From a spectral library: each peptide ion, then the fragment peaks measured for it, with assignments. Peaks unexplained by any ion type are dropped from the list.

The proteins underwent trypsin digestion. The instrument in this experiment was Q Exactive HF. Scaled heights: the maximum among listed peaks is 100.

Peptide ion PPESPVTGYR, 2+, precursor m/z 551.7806
102.055 4 imm(E)
136.076 48 imm(Y)
175.119 20 y1
195.113 6 b2
314.134 21 int. PES
322.142 4 int. TGY
395.201 5 y3
411.189 4 b4
479.226 6 y4-NH3
496.250 19 y4
595.316 5 y5
692.373 79 y6
779.404 100 y7
890.433 6 y8-H2O
908.446 48 y8
1005.507 41 y9
Reliability: 99%